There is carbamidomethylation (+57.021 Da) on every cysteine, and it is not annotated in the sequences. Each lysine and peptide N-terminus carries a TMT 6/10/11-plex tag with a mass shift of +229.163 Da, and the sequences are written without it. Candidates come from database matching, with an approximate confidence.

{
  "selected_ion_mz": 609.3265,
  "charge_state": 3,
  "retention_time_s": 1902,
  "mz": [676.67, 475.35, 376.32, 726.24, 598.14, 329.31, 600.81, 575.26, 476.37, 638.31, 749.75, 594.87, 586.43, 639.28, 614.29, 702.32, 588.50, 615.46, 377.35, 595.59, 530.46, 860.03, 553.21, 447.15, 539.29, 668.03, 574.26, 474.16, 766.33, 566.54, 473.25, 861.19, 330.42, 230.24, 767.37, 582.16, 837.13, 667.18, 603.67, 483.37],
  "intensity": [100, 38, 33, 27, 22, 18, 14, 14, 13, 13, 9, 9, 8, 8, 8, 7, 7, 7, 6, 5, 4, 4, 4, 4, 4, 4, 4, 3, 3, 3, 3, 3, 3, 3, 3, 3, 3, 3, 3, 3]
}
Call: VPGMPM[Oxidation]SDQYVK
Confidence: 90%
Competing matches: VPGM[Oxidation]PMSDQYVK (10%)
Mods: oxidation on M6; Elemental formula: C75[13C]8H134N16[15N]2O23S2; Mass error: +3.1 ppm; Explained intensity: 70%; Bonds covered: 8 of 11; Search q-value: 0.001; From protein: AP-3 complex subunit delta-1 (Ap3d1, O54774); Organism: Mus musculus; Order taken from the database: P2-G3, P5-S7
What each peak is (best match): 329.31 is b1; 376.32 is y1; 377.35 is y1 iso1; 473.25 is b7^2+; 475.35 is y2; 476.37 is y2 iso1; 483.37 is b3; 594.87 is b9^2+; 598.14 is y8-H2O^2+ or y8-NH3^2+; 614.29 is b4; 638.31 is y3; 676.67 is b10^2+; 726.24 is b11^2+; 749.75 is y11^2+; 766.33 is y4

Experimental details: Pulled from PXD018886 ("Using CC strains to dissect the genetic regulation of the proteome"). Organism: Mus musculus. Sample conditions: material: liver; strain: Collaborative Cross inbred strains (mixed); mixed: 10 Collaborative Cross mice of both sexes plus pooled reference channel. Peptides were produced with trypsin as the protease. MS/MS on Orbitrap Fusion Lumos, fragmentation by CID. The fragment scans are low resolution (about ±0.5 m/z).